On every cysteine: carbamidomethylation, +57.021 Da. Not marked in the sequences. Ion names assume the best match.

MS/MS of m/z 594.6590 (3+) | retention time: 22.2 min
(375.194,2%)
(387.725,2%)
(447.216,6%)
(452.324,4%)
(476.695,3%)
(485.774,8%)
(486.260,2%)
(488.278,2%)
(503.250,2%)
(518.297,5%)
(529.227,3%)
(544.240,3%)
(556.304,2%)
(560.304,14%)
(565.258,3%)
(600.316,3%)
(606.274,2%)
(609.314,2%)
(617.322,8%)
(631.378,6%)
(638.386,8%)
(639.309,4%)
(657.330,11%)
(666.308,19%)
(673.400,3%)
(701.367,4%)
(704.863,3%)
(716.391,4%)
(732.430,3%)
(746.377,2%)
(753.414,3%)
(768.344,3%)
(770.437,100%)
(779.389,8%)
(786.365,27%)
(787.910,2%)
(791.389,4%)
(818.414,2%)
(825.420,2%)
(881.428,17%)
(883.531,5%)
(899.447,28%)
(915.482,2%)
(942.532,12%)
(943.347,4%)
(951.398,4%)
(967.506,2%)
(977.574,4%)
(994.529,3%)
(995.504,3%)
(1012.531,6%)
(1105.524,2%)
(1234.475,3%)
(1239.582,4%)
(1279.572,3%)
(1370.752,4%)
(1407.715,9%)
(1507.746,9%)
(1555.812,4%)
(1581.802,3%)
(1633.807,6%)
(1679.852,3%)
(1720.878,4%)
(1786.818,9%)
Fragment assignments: [(447.22, "y4"), (452.32, "int PILK"), (486.26, "b4"), (560.30, "y5"), (638.39, "int PILKGE"), (639.31, "b6-H2O"), (657.33, "b6"), (673.40, "y6"), (732.43, "b13++"), (753.41, "y7-NH3"), (768.34, "b7-H2O"), (770.44, "y7"), (786.37, "b7"), (881.43, "b8-H2O"), (883.53, "y8"), (899.45, "b8"), (994.53, "b9-H2O"), (995.50, "b9-NH3"), (1012.53, "b9")]
Rank 1: ELKDNGELLPILKGEN
Probability: 99%
PTMs: none
Elemental formula: C78H132N20O27
Backbone bonds with an ion: 9 of 15

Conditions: Taxon: Mus musculus. Digestion enzyme: trypsin. Which instrument? timsTOF Pro.